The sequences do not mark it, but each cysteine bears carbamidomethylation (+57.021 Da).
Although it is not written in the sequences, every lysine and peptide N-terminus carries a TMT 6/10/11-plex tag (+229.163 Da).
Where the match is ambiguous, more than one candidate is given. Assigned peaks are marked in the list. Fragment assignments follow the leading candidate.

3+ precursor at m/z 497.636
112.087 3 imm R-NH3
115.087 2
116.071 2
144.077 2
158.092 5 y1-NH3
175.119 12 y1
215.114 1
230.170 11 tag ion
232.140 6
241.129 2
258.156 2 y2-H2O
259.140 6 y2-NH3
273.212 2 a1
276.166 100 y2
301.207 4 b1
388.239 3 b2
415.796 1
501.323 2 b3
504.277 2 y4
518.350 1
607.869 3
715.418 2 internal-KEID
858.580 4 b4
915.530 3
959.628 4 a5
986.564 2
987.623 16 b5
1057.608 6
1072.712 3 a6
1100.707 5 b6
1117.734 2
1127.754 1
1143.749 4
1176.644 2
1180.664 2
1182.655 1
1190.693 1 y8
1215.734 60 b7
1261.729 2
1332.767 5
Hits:
* ASLKEIDTR, probability 0.99
Monoisotopic mass: 1489.8870 Da | Share of listed intensity explained: 83% | Cleavages seen: 8 of 8 | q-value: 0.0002 | Protein: ATP synthase gamma chain (atpG, Q99SF4) | Position in protein: 2-10 | Taxon: Staphylococcus aureus

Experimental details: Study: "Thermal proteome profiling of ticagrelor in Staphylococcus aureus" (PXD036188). The material is from Staphylococcus aureus. Sample details: tmt mix: ticagrelor doses and temperatures (2D thermal proteome profiling). For digestion, trypsin was used. Instrument used: Q Exactive.